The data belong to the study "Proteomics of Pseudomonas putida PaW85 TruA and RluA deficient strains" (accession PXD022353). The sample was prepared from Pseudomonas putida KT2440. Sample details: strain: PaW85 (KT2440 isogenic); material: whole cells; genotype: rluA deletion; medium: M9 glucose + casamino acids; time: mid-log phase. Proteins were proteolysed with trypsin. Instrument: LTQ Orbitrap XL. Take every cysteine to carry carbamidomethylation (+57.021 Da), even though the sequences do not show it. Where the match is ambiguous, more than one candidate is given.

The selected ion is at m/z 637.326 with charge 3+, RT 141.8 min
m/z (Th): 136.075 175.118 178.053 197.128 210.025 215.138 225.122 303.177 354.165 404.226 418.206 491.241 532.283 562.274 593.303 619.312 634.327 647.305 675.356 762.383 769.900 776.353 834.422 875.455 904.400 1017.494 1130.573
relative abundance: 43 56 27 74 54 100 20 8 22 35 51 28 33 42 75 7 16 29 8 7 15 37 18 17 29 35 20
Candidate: ELEASLHLLQEDQTAGR
Match probability: 99%
Modified residues: none | Chemical formula: C80H132N24O30 | Calculated mass: 1908.9541 Da | Cleavages seen: 12 of 16 | Source protein: Response regulator (PP_2165, Q88KX4) | Taxon: Pseudomonas putida | Neutral mass: 1908.956 Da | Order taken from the database: E1-L2, A4-L6, A15-G16
Annotated peaks: 175.118 = y1 | 215.138 = a2 | 225.122 = b2-H2O | 303.177 = y3 | 354.165 = b3-H2O | 404.226 = y4 | 532.283 = y5 | 634.327 = y11^2+ | 647.305 = y6 | 762.383 = b7-H2O | 769.900 = y14^2+ | 776.353 = y7 | 834.422 = y15^2+ | 875.455 = b8-H2O | 904.400 = y8 | 1017.494 = y9 | 1130.573 = y10